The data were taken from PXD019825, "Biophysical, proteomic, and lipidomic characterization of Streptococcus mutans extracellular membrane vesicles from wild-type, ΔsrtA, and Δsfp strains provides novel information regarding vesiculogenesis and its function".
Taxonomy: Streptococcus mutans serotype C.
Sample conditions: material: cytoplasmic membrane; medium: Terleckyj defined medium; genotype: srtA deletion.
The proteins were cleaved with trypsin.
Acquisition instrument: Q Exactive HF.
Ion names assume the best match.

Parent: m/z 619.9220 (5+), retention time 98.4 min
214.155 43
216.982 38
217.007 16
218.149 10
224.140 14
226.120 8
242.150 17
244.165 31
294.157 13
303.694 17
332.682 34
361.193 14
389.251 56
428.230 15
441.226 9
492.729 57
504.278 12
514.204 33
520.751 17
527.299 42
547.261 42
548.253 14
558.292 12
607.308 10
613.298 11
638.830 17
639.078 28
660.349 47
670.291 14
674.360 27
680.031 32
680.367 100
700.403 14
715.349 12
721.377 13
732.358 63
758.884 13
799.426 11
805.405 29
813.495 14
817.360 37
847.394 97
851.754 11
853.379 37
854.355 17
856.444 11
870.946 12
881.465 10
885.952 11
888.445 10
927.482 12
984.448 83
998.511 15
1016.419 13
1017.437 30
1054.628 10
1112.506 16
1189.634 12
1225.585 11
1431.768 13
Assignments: a2 at 214.16; b2-H2O at 224.14; b2 at 242.15; internal GVH at 294.16; b6-H2O^2 at 332.68; b7-H2O^2 at 361.19; y3 at 389.25; b4-H2O at 428.23; internal FGVH at 441.23; y8^2 at 492.73; y4 at 504.28; b10-H2O^2 at 520.75; b5-H2O at 527.30; y10^2 at 613.30; y17^3 at 680.03; b7-H2O at 721.38; y6 at 732.36; y21^3 at 805.41; y7 at 847.39; b16-NH3^2 at 870.95; b17-NH3^2 at 927.48; y8 at 984.45; y9 at 1112.51; y10 at 1225.59
Best hit: QIFGVHGFGDFRVPSLILQHDNNDLTR
Posterior probability: 90%
Mods: none
Elemental formula: C139H211N41O40
Monoisotopic mass: 3094.5737 Da
Intensity explained: 49%
Bonds covered: 10 of 26
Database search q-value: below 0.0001
From protein: Alpha-galactosidase (aga, P27756)
Location: 71-97
Neutral mass: 3094.574 Da
Stretches of unproven order: Q1-I2, F3-H6, G7-D10, F11-I17, L25-R27